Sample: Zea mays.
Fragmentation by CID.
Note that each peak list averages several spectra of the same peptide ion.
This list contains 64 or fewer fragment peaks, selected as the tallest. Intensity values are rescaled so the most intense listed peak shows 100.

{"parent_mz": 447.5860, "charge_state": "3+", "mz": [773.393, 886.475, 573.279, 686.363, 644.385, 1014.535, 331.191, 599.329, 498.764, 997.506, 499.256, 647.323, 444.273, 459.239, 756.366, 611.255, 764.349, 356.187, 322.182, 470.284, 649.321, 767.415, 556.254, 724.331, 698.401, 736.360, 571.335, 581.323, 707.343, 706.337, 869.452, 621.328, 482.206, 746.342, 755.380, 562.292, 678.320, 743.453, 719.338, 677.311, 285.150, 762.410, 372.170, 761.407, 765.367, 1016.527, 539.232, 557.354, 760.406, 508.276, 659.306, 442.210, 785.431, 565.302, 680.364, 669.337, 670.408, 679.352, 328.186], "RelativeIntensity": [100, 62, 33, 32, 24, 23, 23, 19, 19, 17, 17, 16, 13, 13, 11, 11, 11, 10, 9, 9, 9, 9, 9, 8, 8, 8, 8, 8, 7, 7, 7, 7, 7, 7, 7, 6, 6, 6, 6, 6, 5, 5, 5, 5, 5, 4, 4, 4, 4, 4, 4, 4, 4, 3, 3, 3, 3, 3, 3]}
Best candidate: VAGVQLSINHFR
Reliability: 0.99
Mods: none
Elemental formula: C60H97N19O16
Calculated monoisotopic mass: 1339.7361 Da
Backbone bonds with an ion: 8 of 11
Ion assignments:
- 322.182: y2
- 459.239: y3
- 573.279: y4
- 686.363: y5
- 773.393: y6
- 886.475: y7
- 1014.535: y8
- 621.328: y11²⁺
- 442.210: y3-NH3
- 556.254: y4-NH3
- 669.337: y5-NH3
- 755.380: y6-H2O
- 756.366: y6-NH3
- 869.452: y7-NH3
- 997.506: y8-NH3
- 498.764: y8-H2O²⁺
- 499.256: y8-NH3²⁺
- 285.150: int GVQ
- 356.187: int AGVQ